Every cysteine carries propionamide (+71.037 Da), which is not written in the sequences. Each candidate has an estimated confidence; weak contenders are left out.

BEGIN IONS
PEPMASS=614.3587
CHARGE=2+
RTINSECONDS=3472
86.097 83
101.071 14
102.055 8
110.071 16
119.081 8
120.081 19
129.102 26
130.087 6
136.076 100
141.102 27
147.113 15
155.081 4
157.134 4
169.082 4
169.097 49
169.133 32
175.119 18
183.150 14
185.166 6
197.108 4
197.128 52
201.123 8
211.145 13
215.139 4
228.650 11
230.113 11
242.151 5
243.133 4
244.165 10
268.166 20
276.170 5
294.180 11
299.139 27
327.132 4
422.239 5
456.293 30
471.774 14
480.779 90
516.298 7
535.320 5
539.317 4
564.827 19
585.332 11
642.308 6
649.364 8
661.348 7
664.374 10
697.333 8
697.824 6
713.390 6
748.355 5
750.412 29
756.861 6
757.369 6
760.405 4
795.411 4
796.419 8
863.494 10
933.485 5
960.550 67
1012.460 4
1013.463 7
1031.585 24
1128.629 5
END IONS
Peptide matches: {"VPAPLTNLQFK": "99%"}
Modified residues: none
Precursor mass error: +0.4 ppm
Backbone bonds with an ion: 10 of 10
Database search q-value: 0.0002
Source protein: Aldehyde dehydrogenase 1A1 (ALDH1A1, P48644)
Protein positions: 9-19
Species: Bos taurus
Neutral mass: 1226.703 Da
Fragment assignments: 86.10 -> immonium L/I, 101.07 -> immonium Q, 120.08 -> immonium F, 129.10 -> y1-H2O, 130.09 -> y1-NH3, 141.10 -> internal PA-CO, 147.11 -> y1, 169.10 -> internal PA, 169.13 -> a2, 183.15 -> internal PL-CO, 197.13 -> b2, 211.15 -> internal PL, 215.14 -> internal LT, 242.15 -> internal LQ, 268.17 -> b3, 276.17 -> y2-H2O, 294.18 -> y2, 422.24 -> y3, 471.77 -> y8-H2O++, 480.78 -> y8++, 516.30 -> y9++, 535.32 -> y4, 539.32 -> internal PLTNL, 564.83 -> y10++, 649.36 -> y5, 750.41 -> y6, 863.49 -> y7, 960.55 -> y8, 1031.59 -> y9, 1128.63 -> y10

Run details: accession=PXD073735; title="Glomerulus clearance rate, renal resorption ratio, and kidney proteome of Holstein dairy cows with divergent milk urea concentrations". Sample from Bos taurus. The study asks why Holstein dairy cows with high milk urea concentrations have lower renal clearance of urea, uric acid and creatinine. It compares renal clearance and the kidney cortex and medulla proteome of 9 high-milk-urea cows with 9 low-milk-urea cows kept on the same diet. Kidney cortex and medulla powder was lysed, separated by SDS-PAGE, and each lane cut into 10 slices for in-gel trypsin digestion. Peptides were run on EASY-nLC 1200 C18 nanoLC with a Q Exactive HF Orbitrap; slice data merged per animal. Experimental condition: strain: German Holstein; material: kidney cortex and medulla; medium: total mixed ration, 15% crude protein. The proteins were cleaved with trypsin. What were the spectra measured on? Q Exactive HF.